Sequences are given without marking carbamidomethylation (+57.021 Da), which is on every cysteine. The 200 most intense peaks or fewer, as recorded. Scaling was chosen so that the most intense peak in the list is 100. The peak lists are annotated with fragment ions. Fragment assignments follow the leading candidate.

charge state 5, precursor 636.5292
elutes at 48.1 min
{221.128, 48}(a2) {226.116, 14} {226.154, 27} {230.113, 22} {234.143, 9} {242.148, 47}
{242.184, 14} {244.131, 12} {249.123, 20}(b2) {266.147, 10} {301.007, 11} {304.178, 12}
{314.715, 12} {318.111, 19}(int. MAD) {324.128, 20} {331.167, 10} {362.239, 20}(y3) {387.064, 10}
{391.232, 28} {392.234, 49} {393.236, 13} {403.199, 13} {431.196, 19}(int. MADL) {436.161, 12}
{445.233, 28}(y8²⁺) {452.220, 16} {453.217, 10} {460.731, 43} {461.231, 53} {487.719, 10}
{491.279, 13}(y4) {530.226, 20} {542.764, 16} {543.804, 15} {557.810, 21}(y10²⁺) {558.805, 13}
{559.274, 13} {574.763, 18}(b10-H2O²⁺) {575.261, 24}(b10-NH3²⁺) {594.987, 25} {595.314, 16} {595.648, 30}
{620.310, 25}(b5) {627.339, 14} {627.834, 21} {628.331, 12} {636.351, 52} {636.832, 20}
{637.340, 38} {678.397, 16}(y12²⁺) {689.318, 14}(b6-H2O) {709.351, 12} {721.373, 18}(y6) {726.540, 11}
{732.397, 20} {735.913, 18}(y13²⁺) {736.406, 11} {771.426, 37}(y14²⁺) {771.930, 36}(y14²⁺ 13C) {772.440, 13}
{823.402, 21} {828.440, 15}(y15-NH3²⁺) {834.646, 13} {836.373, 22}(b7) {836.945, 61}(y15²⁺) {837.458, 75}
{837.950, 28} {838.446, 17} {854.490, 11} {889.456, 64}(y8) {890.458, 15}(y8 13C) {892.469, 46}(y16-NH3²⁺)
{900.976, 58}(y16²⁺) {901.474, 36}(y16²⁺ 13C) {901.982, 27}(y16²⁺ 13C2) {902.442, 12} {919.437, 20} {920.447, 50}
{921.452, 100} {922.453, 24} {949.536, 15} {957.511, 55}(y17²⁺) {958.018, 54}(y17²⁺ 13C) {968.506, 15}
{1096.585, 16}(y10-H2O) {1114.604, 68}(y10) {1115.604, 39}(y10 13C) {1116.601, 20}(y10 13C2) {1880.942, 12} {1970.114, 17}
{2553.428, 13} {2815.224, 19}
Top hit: FTDKQSETQTVLQMADLKPKPATEESKK - 99%
Modifications: none
Formula: C137H228N36O48S
Mass error: -4.1 ppm
Bond coverage: 14 of 27
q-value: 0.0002
Precursor neutral mass: 3177.610 Da

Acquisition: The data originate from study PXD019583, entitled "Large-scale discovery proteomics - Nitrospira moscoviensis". The sample is from Nitrospira moscoviensis. Conditions of this sample: run type: fraction series; strain: M-1; genome: NZ_CP011801.1; material: cells; medium: NOB mineral salts medium with nitrite; setting: membrane bioreactor, steady state; extract: soluble protein fraction, high pH reversed-phase fractionated; fraction: high pH fraction 5. Proteolysis: trypsin. Acquisition was done on Q Exactive.